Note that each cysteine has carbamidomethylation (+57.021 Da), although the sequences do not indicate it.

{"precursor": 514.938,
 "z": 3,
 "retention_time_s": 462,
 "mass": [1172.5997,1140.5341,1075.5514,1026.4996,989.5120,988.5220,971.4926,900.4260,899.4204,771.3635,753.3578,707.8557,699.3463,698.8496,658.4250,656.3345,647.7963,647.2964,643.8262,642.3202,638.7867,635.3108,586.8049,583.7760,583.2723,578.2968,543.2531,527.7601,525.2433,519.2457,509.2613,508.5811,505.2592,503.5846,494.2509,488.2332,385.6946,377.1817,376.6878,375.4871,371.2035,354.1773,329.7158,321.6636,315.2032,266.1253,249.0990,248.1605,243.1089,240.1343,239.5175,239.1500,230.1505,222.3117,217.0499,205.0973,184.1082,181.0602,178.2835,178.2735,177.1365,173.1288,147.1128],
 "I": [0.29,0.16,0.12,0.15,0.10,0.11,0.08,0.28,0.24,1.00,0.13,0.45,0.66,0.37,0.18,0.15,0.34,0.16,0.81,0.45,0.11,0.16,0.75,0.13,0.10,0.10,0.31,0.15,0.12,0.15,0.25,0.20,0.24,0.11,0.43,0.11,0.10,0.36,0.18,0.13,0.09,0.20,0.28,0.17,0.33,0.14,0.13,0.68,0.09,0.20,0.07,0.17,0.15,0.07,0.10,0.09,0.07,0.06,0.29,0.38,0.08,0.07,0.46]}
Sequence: KQNPSSGARLNQDK 0.99
Modifications: none; Calculated monoisotopic mass: 1541.7910 Da; Share of listed intensity explained: 46%; Backbone bonds with an ion: 9 of 13; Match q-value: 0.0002; From protein: Junctophilin-1 (JPH1, Q9HDC5); Protein positions: 485-498; Observed mass: 1541.792 Da
Labelled peaks:
- 147.1128: y1+
- 239.1500: b2-H2O+
- 240.1343: b2-NH3+
- 243.1089: int QN
- 321.6636: b6++
- 354.1773: b3-NH3+
- 371.2035: b3+
- 376.6878: b8-H2O++
- 377.1817: b8-NH3++
- 385.6946: b8++
- 509.2613: precursor-NH3+++
- 578.2968: y11-NH3++
- 586.8049: y11++
- 635.3108: y12-NH3++
- 642.3202: b6+
- 643.8262: y12++
- 698.8496: b13++
- 699.3463: b7+
- 707.8557: y13++
- 753.3578: b8-NH3+
- 971.4926: y9-NH3+
- 988.5220: y9+
- 1075.5514: y10+
- 1172.5997: y11+
Looks chimeric with: EERGAIDQHQETK (3+), giving y2+ 248.1605, y4+ 505.2592, b5+ 543.2531, b6+ 656.3345, b7+ 771.3635, b8+ 899.4204

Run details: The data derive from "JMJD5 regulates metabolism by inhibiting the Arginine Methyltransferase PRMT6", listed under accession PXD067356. Organisms in this study: Homo sapiens and Mus musculus. Proteins were proteolysed with trypsin. Acquisition: HCD on Orbitrap Fusion Lumos.